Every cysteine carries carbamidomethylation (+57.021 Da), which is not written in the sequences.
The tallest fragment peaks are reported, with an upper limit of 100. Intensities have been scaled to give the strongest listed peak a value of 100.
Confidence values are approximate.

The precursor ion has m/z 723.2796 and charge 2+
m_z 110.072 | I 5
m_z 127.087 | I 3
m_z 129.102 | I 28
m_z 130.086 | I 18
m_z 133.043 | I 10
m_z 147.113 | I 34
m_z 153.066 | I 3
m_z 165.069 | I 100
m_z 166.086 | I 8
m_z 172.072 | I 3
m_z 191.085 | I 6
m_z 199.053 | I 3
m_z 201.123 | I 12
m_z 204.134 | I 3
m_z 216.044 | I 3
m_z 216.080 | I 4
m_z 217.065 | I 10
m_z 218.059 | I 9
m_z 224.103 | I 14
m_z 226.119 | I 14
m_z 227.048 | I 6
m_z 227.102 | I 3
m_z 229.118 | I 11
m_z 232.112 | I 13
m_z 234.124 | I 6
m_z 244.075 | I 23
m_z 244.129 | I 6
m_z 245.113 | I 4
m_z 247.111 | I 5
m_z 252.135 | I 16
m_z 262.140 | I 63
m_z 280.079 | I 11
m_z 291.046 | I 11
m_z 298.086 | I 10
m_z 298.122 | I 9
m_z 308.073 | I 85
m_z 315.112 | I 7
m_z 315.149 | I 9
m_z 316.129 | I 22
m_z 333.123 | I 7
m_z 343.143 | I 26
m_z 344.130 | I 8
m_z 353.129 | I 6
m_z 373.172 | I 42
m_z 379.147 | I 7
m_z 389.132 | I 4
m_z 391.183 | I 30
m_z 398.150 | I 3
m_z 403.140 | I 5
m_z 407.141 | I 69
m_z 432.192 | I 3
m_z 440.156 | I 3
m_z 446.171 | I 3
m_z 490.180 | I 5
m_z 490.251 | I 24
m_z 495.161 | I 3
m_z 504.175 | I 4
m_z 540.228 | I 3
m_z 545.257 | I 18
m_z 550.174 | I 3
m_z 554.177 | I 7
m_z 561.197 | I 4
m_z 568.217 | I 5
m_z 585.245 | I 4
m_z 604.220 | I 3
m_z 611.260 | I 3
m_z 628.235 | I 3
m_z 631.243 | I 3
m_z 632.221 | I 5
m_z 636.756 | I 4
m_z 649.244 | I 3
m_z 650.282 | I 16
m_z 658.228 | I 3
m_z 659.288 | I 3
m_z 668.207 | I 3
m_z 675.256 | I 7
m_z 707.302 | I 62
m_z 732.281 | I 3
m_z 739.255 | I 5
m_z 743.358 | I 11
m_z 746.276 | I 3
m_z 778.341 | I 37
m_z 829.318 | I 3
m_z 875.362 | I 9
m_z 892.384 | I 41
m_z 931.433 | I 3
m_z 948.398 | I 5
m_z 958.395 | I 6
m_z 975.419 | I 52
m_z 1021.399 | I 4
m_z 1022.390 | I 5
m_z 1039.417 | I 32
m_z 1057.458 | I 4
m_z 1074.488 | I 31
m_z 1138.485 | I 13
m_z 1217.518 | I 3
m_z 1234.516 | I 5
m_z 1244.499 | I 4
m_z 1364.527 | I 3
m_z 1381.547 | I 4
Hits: {"M(ox)CVM(ox)NAGCVEDK": "almost certain"}
Chemical formula: C54H92N16O22S4; Precursor error: -0.6 ppm; Bond coverage: 10 of 11; Residues the ladder does not order: M1-C2
Peak labels:
- 147.113: y1
- 262.140: y2
- 391.183: y3
- 490.251: y4
- 650.282: y5
- 707.302: y6
- 778.341: y7
- 892.384: y8
- 1039.417: y9
- 1138.485: y10
- 308.073: b2
- 407.141: b3
- 554.177: b4
- 739.255: b6
- 129.102: y1-H2O
- 130.086: y1-NH3
- 244.129: y2-H2O
- 245.113: y2-NH3
- 373.172: y3-H2O
- 875.362: y8-NH3
- 975.419: y9-CH4SO
- 1021.399: y9-H2O
- 1022.390: y9-NH3
- 1074.488: y10-CH4SO
- 1234.516: y11-CH4SO
- 244.075: b2-CH4SO
- 343.143: b3-CH4SO
- 389.132: b3-H2O
- 490.180: b4-CH4SO
- 604.220: b5-CH4SO
- 675.256: b6-CH4SO
- 732.281: b7-CH4SO
- 280.079: a2
- 379.147: a3
- 201.123: VE-CO internal
- 218.059: GC internal
- 229.118: VE internal
- 247.111: VM(ox) internal
- 333.123: M(ox)NA internal
- 403.140: NAGC internal
- 432.192: VM(ox)NA internal
- 446.171: GCVE internal
- 504.175: CVED internal
- 133.043: imm. C(cam)

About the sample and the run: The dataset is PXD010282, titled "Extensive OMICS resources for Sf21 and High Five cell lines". Species listed for the study: Spodoptera frugiperda and Trichoplusia ni. Conditions of this sample: strain: Sf21; material: cells; extract: tryptic peptides, high pH reversed-phase prefractionated; method: MaxQuant Andromeda peak list, HCD FTMS. Digestion: trypsin. Where isotope peaks gave a fragment's charge, it was converted to its singly charged m/z.